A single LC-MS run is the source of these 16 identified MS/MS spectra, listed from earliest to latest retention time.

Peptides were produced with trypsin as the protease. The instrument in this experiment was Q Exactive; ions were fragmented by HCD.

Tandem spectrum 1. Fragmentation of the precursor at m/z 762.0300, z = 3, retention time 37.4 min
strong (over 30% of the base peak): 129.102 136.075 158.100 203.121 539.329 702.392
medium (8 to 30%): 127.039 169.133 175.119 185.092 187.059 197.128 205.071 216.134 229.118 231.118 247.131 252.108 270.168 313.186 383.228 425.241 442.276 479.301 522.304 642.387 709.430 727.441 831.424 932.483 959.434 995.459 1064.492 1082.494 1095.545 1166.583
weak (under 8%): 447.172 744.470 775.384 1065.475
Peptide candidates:
#1 MVPSKPM[+15.9949]CVEAYTEYPPLGR, 85%
#2 anything else, 15%
Peak labels: y5 at 539.329 | a2 at 203.121 | imm. Y at 136.075 | y6 at 702.392 | y4 at 442.276 | int VP at 197.128 | int VP-CO at 169.133 | y8 at 932.483 | int PSK at 313.186 | b2 at 231.118 | int SK at 216.134 | y5++ at 270.168 | y1 at 175.119 | int PS at 185.092 | y5-NH3 at 522.304 | y9 at 1095.545 | int VE at 229.118 | y10 at 1166.583 | int PM[+15.9949]CV at 447.172

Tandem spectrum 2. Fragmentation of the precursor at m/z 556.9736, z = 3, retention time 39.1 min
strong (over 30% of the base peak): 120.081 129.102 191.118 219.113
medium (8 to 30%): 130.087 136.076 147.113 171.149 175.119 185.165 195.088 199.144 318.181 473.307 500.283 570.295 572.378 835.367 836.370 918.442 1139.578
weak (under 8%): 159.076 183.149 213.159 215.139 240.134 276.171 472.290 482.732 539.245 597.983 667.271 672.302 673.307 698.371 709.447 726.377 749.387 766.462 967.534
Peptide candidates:
#1 AFVVIGDSNGHVGLGVK, 99%
Intensity explained: 69%
Peak labels: y1-H2O at 129.102 | imm. F at 120.081 | b2 at 219.113 | a2 at 191.118 | y1 at 147.113 | int VI-CO at 185.165 | b3 at 318.181 | int VV-CO at 171.149 | y1-NH3 at 130.087 | y5 at 473.307 | int GH at 195.088 | y6 at 572.378 | y12 at 1139.578 | int VV at 199.144 | y12++ at 570.295 | y8 at 766.462 | y10 at 967.534 | int VI at 213.159

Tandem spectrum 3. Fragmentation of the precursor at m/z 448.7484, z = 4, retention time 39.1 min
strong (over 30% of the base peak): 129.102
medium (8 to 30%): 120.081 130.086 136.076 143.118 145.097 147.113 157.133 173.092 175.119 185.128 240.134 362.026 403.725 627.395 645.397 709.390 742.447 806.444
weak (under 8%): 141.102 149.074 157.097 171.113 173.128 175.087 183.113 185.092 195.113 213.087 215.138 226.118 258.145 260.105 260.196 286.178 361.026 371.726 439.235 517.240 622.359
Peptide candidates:
#1 MQKEITALAPSSM[Oxidation]KIK, 90%
Intensity explained: 50%
Peak labels: y1-H2O at 129.102 | y1 at 147.113 | y7++ at 403.725 | y1-NH3 at 130.086 | y7 at 806.444 | y7-CH4SO at 742.447 | y6 at 709.390 | y6-CH4SO at 645.397 | b4 at 517.240 | y7-CH4SO++ at 371.726 | b2 at 260.105 | y5 at 622.359 | y2 at 260.196 | int ITA at 286.178

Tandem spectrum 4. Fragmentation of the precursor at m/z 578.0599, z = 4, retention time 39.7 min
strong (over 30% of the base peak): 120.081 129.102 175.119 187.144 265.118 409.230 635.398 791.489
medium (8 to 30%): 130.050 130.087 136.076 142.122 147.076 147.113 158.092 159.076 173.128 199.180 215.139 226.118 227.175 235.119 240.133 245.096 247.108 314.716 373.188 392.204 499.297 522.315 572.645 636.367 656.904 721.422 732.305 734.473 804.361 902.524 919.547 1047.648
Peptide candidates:
#1 ITGGNDKQGFPM[Oxidation]KQGVLLPHR, 90%
Intensity explained: 59%
Peak labels: y3 at 409.230 | y1 at 175.119 | a2 at 187.144 | y7 at 791.489 | y5 at 635.398 | imm. F at 120.081 | y8 at 919.547 | b2 at 215.139 | y4 at 522.315 | int LL-CO at 199.180 | int PM[Oxidation] at 245.096 | int PM[Oxidation]K at 373.188 | y3-NH3 at 392.204 | int PH at 235.119 | y8-NH3 at 902.524 | y9 at 1047.648 | int TG at 159.076 | y6 at 734.473 | y1-NH3 at 158.092 | int LL at 227.175

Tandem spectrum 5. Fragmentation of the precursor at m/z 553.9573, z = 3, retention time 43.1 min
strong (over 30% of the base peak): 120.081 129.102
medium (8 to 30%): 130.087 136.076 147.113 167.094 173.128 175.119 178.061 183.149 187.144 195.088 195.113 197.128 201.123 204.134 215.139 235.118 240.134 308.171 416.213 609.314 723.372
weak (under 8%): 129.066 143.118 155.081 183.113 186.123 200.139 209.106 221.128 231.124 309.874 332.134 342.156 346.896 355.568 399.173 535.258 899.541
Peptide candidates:
#1 GHFGPINTIAVHPDGK, 99%
Intensity explained: 58%
Peak labels: y1-H2O at 129.102 | imm. F at 120.081 | b2 at 195.088 | y4 at 416.213 | y7 at 723.372 | y2 at 204.134 | y1 at 147.113 | y1-NH3 at 130.087 | int AVH at 308.171 | a2 at 167.094 | b6 at 609.314 | b4 at 399.173 | b3 at 342.156 | y2-H2O at 186.123 | y5-H2O at 535.258

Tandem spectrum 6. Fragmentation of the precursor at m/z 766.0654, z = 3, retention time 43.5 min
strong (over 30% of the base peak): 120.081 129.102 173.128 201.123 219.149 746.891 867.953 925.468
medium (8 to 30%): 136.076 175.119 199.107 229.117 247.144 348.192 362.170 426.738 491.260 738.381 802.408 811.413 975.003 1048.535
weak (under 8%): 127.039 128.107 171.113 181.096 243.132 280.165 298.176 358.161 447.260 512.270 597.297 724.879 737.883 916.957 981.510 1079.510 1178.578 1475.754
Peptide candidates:
#1 TVFVDLEPTVVDEVRTGTYR, 99%
Intensity explained: 94%
Peak labels: a2 at 173.128 | y13++ at 746.891 | b2 at 201.123 | imm. F at 120.081 | y15++ at 867.953 | int VF-CO at 219.149 | y16++ at 925.468 | int FVD at 362.170 | y8++ at 491.260 | y1 at 175.119 | b3 at 348.192 | y18++ at 1048.535 | int VF at 247.144 | y14++ at 811.413 | y17++ at 975.003 | int DL at 229.117 | imm. Y at 136.076 | y13-NH3++ at 738.381 | y14-H2O++ at 802.408 | y7++ at 426.738 | int PT at 199.107 | int DLE at 358.161 | y9-NH3 at 1079.510 | int PTV-H2O at 280.165 | y13-H2O++ at 737.883 | y5 at 597.297 | y10-NH3 at 1178.578 | int PT-H2O at 181.096 | y8 at 981.510 | int PT-CO at 171.113 | int PTVVD at 512.270 | int PTV at 298.176 | b4 at 447.260 | y13-NH3 at 1475.754 | y16-NH3++ at 916.957 | int LE at 243.132

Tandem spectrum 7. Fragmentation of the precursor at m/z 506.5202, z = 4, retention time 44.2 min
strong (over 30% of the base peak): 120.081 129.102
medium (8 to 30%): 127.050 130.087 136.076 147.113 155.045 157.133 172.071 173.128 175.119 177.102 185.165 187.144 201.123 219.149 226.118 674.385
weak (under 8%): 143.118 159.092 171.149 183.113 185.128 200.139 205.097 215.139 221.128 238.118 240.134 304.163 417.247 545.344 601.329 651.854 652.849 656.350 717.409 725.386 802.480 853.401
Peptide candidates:
#1 GNVGFVFTNGDLKEIREK, 90%
Intensity explained: 54%
Peak labels: y1-H2O at 129.102 | imm. F at 120.081 | b2 at 172.071 | y1 at 147.113 | y1-NH3 at 130.087 | y5 at 674.385 | b2-NH3 at 155.045 | y11++ at 651.854 | y4 at 545.344 | y12++ at 725.386 | y6 at 802.480 | int VGF at 304.163 | y10++ at 601.329

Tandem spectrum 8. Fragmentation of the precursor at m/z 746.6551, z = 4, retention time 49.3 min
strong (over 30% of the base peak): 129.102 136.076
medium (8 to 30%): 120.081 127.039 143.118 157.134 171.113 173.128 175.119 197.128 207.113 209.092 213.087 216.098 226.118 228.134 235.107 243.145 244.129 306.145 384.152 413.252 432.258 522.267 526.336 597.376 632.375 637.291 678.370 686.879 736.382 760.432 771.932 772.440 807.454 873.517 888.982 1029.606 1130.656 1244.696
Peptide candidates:
#1 NKVAIAPDGNGGIYAAVQNTGVIQSLKER, 99%
Intensity explained: 68%
Peak labels: imm. Y at 136.076 | y1 at 175.119 | b2-NH3 at 226.118 | y7 at 873.517 | int YA at 235.107 | int YAA at 306.145 | y6 at 760.432 | y9 at 1029.606 | y12-NH3++ at 678.370 | y11 at 1244.696 | b6 at 597.376 | y5 at 632.375 | int VQ at 228.134 | b5 at 526.336 | int YA-CO at 207.113 | int PD at 213.087 | int VA-CO at 143.118 | b2 at 243.145 | int NT at 216.098 | int PDGN at 384.152 | int VA at 171.113 | y14++ iso1 at 772.440 | y10 at 1130.656 | y12++ at 686.879 | y3 at 432.258 | b4 at 413.252 | y15++ at 807.454 | y16++ at 888.982 | y14++ at 771.932

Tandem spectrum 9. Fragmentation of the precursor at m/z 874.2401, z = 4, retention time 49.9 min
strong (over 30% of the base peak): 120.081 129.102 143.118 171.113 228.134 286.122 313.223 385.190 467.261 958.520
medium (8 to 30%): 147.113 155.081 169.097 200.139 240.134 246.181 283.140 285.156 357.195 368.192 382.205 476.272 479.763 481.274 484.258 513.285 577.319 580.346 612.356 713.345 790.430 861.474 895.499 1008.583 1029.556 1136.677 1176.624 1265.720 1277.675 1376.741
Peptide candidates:
#1 IGGIGTVPVGRVETGVIKPGMVVTFAPANVTTEVK, 90%
Intensity explained: 75%
Peak labels: y9 at 958.520 | b3 at 228.134 | y1-H2O at 129.102 | int PGMV at 385.190 | a2 at 143.118 | imm. F at 120.081 | b2 at 171.113 | int PGM at 286.122 | y5 at 577.319 | int PGMVV at 484.258 | y10 at 1029.556 | y9++ at 479.763 | int PAN at 283.140 | a3 at 200.139 | y2 at 246.181 | b7-H2O at 580.346 | y12 at 1277.675 | y8 at 861.474 | y11 at 1176.624 | y7 at 790.430 | int ANV at 285.156 | int PG at 155.081 | y4 at 476.272 | y1 at 147.113 | int APA at 240.134 | int AP at 169.097 | b6-H2O at 481.274 | y13 at 1376.741

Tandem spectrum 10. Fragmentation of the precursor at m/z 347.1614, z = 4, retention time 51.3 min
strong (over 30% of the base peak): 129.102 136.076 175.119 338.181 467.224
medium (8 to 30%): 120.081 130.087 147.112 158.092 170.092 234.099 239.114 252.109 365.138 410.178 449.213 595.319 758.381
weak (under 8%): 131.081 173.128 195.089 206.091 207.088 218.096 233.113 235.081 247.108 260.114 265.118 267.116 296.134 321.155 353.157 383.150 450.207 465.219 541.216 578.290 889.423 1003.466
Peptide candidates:
#1 SGTHNMYKEYR, 99%
Intensity explained: 62%
Peak labels: y2 at 338.181 | imm. Y at 136.076 | y3 at 467.224 | y1 at 175.119 | y4 at 595.319 | int HN at 252.109 | y1-NH3 at 158.092 | y5 at 758.381 | y3-H2O at 449.213 | int TH at 239.114 | int GTHN at 410.178 | y2-NH3 at 321.155 | y7 at 1003.466 | int THN at 353.157 | int HNM at 383.150 | y6 at 889.423 | y4-NH3 at 578.290 | int GTH at 296.134

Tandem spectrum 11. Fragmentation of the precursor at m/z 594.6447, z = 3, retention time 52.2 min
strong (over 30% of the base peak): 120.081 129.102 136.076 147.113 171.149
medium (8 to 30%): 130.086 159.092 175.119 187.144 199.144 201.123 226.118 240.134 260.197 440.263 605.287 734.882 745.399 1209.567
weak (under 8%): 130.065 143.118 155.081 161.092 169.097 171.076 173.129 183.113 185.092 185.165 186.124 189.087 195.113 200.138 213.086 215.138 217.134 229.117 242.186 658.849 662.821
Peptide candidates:
#1 VVDPFTRKDWYDIK, 90%
Intensity explained: 65%
Peak labels: y1-H2O at 129.102 | imm. F at 120.081 | a2 at 171.149 | imm. Y at 136.076 | y1 at 147.113 | y2 at 260.197 | y1-NH3 at 130.086 | y11++ at 734.882 | int DI-CO at 201.123 | int PFTRKD at 745.399 | b2 at 199.144 | imm. W at 159.092 | int DP-CO at 185.092 | int DI at 229.117 | y2-H2O at 242.186 | int DP at 213.086

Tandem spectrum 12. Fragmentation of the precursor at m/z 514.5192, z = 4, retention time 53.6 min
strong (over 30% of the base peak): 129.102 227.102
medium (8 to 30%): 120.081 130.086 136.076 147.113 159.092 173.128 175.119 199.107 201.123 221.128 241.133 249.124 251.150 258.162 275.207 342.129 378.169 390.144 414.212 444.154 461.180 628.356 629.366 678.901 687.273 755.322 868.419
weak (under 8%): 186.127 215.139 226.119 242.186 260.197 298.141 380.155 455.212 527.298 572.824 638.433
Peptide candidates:
#1 ANGM[Oxidation]APEIPEDLYHLIKK, 90%
Intensity explained: 50%
Peak labels: y1-H2O at 129.102 | int PED at 342.129 | y1 at 147.113 | y1-NH3 at 130.086 | imm. Y at 136.076 | int LYH at 414.212 | y2 at 275.207 | y10++ at 628.356 | b5 at 461.180 | b7 at 687.273 | b5-NH3 at 444.154 | b4 at 390.144 | int APE at 298.141 | y5 at 638.433 | int IPED at 455.212 | int LYHL at 527.298

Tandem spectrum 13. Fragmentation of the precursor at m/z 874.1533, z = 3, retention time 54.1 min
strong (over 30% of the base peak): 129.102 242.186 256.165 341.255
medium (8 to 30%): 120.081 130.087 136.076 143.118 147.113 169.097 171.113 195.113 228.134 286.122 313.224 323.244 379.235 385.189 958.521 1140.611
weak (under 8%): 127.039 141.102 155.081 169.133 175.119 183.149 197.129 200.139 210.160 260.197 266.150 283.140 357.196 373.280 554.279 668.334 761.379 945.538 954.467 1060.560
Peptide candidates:
#1 LKVPPAINQFTHTLDANTSAQLLK, 90%
Intensity explained: 55%
Peak labels: y1-H2O at 129.102 | b2 at 242.186 | b3 at 341.255 | imm. F at 120.081 | y1 at 147.113 | b3-H2O at 323.244 | y21++ at 1140.611 | int PPAI at 379.235 | y1-NH3 at 130.087 | y9 at 945.538 | int PPA at 266.150 | y2 at 260.197 | y3 at 373.280 | y10 at 1060.560

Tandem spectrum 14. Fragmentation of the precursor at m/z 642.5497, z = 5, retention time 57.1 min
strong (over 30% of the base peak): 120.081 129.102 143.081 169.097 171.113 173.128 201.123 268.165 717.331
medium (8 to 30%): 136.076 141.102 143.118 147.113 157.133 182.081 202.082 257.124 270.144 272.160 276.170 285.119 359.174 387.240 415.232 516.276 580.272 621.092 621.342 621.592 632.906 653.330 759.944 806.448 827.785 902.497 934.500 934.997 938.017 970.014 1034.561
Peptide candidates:
#1 AANSTVALPAVFKAPIRPDIVNFVHTNM[Oxidation]AK, 90%
Intensity explained: 55%
Peak labels: y1-H2O at 129.102 | imm. F at 120.081 | int PAV at 268.165 | b2 at 143.081 | y6 at 717.331 | y2-NH3 at 201.123 | int TVA at 272.160 | y16++ iso1 at 934.997 | y5 at 580.272 | y22+++ at 827.785 | y4-CH4SO at 415.232 | y17++ at 970.014 | y17-CH4SO++ at 938.017 | y16++ at 934.500 | y16-CH4SO++ at 902.497 | b3 at 257.124 | y5-CH4SO at 516.276 | y1 at 147.113 | y6++ at 359.174

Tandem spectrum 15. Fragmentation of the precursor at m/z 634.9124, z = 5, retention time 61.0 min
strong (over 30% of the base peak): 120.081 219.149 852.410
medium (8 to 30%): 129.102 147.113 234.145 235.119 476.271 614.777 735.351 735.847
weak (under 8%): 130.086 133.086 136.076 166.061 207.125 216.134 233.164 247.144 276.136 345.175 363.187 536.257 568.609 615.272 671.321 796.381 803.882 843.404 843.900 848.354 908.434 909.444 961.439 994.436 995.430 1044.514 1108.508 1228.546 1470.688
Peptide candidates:
#1 VFGAM[Oxidation]KGASDGGIFIPHSGNRFPGYDIESK, 90%
Intensity explained: 82%
Peak labels: imm. F at 120.081 | a2 at 219.149 | y15++ at 852.410 | y1-H2O at 129.102 | y2 at 234.145 | int PH at 235.119 | y13++ iso1 at 735.847 | y13++ at 735.351 | y4 at 476.271 | y1 at 147.113 | y15+++ at 568.609 | b2 at 247.144 | y14++ at 803.882 | imm. Y at 136.076 | y1-NH3 at 130.086 | y3-H2O at 345.175 | y2-H2O at 216.134 | y15-NH3++ at 843.900 | y8 iso1 at 909.444 | int M[Oxidation]K at 276.136 | y8 at 908.434 | y15-H2O++ at 843.404 | y14+++ at 536.257 | y3 at 363.187 | int PH-CO at 207.125

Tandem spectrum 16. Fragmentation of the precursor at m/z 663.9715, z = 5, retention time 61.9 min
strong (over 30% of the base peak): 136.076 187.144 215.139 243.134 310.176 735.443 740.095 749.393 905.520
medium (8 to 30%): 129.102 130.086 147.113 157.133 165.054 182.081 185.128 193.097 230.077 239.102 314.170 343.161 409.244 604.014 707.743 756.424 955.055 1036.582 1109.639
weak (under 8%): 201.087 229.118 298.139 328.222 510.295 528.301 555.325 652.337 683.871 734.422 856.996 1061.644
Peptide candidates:
#1 TLLEAIDNIDPPVRPSDKPLRLPLQDVYK, 90%
Intensity explained: 70%
Peak labels: a2 at 187.144 | y19+++ at 740.095 | b2 at 215.139 | y12++ at 735.443 | imm. Y at 136.076 | y2 at 310.176 | int LE at 243.134 | y1-H2O at 129.102 | y1 at 147.113 | int AI-CO at 157.133 | int LEA at 314.170 | int DN at 230.077 | y1-NH3 at 130.086 | y3 at 409.244 | int AI at 185.128 | int IDN at 343.161 | y18+++ at 707.743 | y19++ at 1109.639 | b5 at 528.301 | int ID at 229.118 | b3 at 328.222 | b5-H2O at 510.295 | int EA at 201.087 | y5 at 652.337